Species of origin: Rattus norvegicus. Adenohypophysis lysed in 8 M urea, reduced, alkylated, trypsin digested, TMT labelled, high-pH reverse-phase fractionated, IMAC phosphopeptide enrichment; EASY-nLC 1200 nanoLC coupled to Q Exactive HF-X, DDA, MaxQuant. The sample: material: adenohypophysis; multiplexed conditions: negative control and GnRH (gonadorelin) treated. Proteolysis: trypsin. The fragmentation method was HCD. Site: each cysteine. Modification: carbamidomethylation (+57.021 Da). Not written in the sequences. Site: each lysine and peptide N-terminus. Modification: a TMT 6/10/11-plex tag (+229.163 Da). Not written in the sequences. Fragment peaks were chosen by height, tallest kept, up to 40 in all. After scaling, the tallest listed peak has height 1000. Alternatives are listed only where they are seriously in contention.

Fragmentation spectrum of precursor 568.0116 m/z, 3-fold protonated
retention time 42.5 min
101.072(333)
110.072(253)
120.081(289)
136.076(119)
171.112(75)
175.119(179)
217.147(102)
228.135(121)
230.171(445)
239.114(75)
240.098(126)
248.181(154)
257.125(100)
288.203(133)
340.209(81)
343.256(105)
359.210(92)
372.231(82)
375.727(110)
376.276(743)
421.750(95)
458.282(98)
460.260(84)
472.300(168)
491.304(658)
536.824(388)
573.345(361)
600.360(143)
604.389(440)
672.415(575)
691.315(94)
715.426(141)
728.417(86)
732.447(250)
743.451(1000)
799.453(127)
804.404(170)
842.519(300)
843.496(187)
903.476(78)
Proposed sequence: ETLVAVQQLDK
Certainty: very strong
Close rivals: none
PTMs: only the fixed ones; Chemical formula: C70[13C]8H134N16[15N]2O23; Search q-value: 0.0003; Residues whose order the peaks leave open: none
Fragment ions: 743.451 b5; 376.276 y1; 491.304 y2; 672.415 b4; 230.171 whole tag; 604.389 y3; 573.345 b3; 101.072 Q immonium; 842.519 b6; 732.447 y4; 715.426 y4-NH3; 228.135 internal VQ; 257.125 internal QQ; 421.750 y5-H2O 2+; 359.210 b1; 460.260 b2; 171.112 internal VA
Likely interfering peptide: ELQQAVLQMEQR [z=3] - 175.119 y1; 472.300 b2; 600.360 b3; 691.315 y5; 728.417 b4; 799.453 b5; 804.404 y6; 903.476 y7